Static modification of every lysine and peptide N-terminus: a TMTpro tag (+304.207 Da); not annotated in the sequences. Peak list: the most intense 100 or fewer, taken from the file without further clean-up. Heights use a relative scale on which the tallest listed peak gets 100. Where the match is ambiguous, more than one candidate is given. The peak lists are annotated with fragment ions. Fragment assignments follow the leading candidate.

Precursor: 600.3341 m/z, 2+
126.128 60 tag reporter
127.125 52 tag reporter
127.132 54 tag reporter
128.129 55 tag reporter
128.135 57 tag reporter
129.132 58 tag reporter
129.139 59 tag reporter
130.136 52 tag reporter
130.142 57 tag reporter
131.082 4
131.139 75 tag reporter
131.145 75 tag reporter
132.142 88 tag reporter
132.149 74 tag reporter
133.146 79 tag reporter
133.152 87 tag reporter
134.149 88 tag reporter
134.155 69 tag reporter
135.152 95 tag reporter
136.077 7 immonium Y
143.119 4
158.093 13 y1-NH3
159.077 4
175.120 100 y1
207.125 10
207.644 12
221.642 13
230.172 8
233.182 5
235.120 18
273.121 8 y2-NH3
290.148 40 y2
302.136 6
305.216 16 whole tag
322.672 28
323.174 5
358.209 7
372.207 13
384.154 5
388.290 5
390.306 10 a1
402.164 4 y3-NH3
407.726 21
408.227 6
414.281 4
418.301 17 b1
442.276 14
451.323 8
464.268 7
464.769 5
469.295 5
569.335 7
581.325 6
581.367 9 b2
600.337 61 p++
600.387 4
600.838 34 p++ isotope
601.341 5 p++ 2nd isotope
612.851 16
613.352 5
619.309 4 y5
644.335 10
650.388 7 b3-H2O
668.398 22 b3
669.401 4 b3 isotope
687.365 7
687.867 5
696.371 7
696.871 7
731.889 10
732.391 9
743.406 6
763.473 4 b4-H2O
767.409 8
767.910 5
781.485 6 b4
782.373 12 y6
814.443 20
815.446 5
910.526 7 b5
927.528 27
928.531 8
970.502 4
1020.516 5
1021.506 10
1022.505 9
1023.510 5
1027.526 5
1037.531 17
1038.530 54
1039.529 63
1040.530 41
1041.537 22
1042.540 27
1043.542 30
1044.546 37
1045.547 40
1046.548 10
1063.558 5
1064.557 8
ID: IYSIEDR
P(correct): 90%
Molecular formula: C47[13C]7H87N11[15N]2O17
Monoisotopic mass: 1198.6518 Da
Share of listed intensity explained: 68%
Bond coverage: 6 of 6
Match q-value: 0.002
Protein: Lysine-specific demethylase 2A (Kdm2a, P59997)
Location: 311-317
Species: Mus musculus
Observed mass: 1198.654 Da
Order taken from the database: none

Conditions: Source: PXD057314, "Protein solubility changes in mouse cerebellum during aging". The sample was prepared from Mus musculus. Experimental condition: run type: fraction series; material: cerebellum; fraction: 64. Digestion: trypsin. Instrument: Orbitrap Exploris 480 (fragmentation by HCD).